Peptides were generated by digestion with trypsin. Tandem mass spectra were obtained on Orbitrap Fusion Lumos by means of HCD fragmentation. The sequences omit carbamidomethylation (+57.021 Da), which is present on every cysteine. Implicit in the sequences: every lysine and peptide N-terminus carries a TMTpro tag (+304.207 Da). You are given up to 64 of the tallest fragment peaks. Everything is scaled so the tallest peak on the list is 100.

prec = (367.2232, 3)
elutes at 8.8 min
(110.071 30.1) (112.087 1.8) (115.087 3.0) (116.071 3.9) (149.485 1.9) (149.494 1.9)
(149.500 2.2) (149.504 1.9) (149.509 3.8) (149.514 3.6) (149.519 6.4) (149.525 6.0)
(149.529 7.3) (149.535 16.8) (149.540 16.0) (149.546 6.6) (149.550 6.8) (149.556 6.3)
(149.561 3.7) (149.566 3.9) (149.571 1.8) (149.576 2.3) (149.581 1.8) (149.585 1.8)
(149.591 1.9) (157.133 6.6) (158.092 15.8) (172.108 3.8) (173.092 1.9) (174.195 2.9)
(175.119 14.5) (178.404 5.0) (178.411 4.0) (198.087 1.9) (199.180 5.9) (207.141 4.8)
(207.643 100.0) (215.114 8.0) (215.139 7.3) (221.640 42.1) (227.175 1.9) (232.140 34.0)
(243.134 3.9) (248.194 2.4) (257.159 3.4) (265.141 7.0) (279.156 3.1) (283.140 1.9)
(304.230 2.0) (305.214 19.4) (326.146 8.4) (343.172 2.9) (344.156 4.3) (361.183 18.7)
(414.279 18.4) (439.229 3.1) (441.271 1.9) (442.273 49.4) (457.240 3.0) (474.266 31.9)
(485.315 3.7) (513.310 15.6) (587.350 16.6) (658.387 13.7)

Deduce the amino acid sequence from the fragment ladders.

Precursor record: m/z 367.2232 | charge 3+ | neutral mass 1098.648 Da.

Reading the y ions from the C-terminus, with water plus a proton (19.018) as the start:
y1 175.119: +156.101 = R
y2 232.140: +57.021 = G
y3 361.183: +129.043 = E
y4 474.266: +113.083 = L/I
y5 587.350: +113.084 = L/I
y6 658.387: +71.037 = A
Difference between MH+ and the last y ion: 441.27 = H with the terminal +304.21

b fragments, read from the N-terminus, starting with one proton (1.007):
b1 442.273: +441.266 = H with the terminal +304.21
b2 513.310: +71.037 = A

This spectrum was matched to HALLEGR, which has a computed mass of 1098.647 Da. These steps cannot tell L from I.

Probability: 99%
Peak assignments: 175.119 = y1 +R; 232.140 = y2 +G; 361.183 = y3 +E; 474.266 = y4 +L; 587.350 = y5 +L; 658.387 = y6 +A; 442.273 = b1 +H; 221.640 = b1²⁺; 513.310 = b2 +A; 257.159 = b2²⁺; 158.092 = y1-NH3; 215.114 = y2-NH3; 343.172 = y3-H2O; 344.156 = y3-NH3; 457.240 = y4-NH3; 414.279 = a1; 485.315 = a2; 199.180 = internal-LL-CO; 215.139 = internal-LE-CO; 227.175 = internal-LL; 243.134 = internal-LE; 110.071 = imm(H); 112.087 = imm(R-NH3); 305.214 = tag ion